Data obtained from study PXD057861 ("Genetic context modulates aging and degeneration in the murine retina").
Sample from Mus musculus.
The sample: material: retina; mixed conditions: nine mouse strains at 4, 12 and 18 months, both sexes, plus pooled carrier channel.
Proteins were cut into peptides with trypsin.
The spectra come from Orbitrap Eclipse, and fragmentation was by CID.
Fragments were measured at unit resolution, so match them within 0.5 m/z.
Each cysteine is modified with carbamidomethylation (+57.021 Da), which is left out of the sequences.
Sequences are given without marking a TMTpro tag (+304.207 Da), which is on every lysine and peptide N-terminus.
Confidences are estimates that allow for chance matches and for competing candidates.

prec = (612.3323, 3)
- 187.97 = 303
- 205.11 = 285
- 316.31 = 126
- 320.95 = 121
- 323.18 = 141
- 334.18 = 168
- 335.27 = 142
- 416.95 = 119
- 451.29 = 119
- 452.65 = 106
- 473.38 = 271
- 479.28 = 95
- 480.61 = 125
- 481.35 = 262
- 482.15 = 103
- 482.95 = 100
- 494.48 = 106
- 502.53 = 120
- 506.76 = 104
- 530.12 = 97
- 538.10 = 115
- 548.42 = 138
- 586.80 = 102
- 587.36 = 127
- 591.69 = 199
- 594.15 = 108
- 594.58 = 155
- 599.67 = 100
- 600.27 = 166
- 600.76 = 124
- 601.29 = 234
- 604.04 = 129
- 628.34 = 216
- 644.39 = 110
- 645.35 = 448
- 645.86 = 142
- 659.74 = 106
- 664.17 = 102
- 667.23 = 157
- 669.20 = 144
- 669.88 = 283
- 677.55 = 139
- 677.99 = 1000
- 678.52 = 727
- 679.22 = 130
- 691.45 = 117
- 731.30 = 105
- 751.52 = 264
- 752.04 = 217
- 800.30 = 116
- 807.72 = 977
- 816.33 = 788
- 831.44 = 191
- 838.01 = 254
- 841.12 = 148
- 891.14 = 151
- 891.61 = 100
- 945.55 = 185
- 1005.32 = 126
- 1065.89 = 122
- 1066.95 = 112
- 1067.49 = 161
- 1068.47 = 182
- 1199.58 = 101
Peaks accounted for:
| m/z | ion |
|---|---|
| 205.11 | y1 |
| 334.18 | y2 |
| 481.35 | y3 |
| 645.35 | b3 |
| 831.44 | b4 |
| 945.55 | b5 |
| 677.99 | b10^2 |
| 751.52 | b11^2 |
| 816.33 | b12^2 |
| 628.34 | b9^2 or b3-NH3 |
Candidate: QIVWNGPVGVFEW [probable, 90%]
PTMs: only the fixed ones | Monoisotopic mass: 1833.9738 Da | Explained intensity: 30% | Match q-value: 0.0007 | Measured neutral mass: 1833.975 Da | Cleavage: one end was not made by the enzyme | Order taken from the database: Q1-V3, G6-V10